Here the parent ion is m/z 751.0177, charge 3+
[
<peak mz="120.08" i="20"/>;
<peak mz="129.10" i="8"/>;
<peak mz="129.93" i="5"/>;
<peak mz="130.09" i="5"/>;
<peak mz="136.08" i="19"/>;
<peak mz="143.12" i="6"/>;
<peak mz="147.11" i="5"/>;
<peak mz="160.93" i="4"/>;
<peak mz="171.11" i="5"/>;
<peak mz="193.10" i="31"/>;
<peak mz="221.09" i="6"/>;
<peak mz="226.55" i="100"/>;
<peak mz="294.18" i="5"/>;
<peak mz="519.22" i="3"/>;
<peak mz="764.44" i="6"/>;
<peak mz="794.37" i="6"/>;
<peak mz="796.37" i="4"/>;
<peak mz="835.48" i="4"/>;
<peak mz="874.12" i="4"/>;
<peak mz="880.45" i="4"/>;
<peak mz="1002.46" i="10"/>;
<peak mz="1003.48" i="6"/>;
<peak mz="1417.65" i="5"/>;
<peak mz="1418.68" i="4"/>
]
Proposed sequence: GYDSAGIGIDGDKPGEMFFFK 90%
Modified residues: none | Chemical formula: C103H147N23O32S | Calculated monoisotopic mass: 2250.0303 Da | Matched intensity: 48% | Bonds covered: 6 of 20 | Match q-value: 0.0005 | Residues the ladder does not order: G1-Y2, D3-I7, G8-I9, D10-K13, P14-F19
Interpreted peaks:
| m/z | ion |
|---|---|
| 120.08 | immonium F |
| 129.10 | y1-H2O+ |
| 130.09 | y1-NH3+ |
| 136.08 | immonium Y |
| 143.12 | int GI-CO |
| 147.11 | y1+ |
| 171.11 | int GI |
| 193.10 | a2+ |
| 221.09 | b2+ |
| 294.18 | y2+ |
| 794.37 | y14++ |
| 1002.46 | y8+ |
| 1417.65 | y12+ |

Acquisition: Source species: Fomitopsis pinicola. Proteins were cut into peptides with trypsin. Mass spectrometer used: Orbitrap Exploris 480.